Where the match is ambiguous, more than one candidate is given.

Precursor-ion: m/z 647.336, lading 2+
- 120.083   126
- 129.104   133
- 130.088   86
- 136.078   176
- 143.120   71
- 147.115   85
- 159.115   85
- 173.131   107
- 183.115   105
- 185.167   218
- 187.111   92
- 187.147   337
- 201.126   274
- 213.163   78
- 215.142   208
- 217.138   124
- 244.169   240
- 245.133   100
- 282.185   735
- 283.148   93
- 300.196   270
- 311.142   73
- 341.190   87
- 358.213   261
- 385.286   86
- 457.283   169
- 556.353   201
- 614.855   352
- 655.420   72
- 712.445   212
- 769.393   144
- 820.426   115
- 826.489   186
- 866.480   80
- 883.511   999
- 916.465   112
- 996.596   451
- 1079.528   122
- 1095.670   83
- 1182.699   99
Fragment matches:
mz,ion
120.083,Imm-F
129.104,y1-H2O
130.088,y1-NH3
136.078,Imm-Y
147.115,y1
187.111,y2-NH3
187.147,a2
215.142,b2
769.393,y7
916.465,y8
1079.528,y9
Best match: TLYFLEDAHGK
Assignment confidence: 0.99
Share of listed intensity explained: 21%; Bond coverage: 4 of 10; From protein: VOC family protein (RAK27_11025, A0AAW9K679); Residues: 34-44; Organism: Carnobacterium maltaromaticum; Neutral mass: 1292.657 Da; Order taken from the database: T1-L2, L5-G10

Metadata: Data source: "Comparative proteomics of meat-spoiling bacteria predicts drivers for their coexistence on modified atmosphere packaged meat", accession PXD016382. Peptides were produced with trypsin as the protease. Instrument: Q Exactive HF-X (fragmentation by HCD).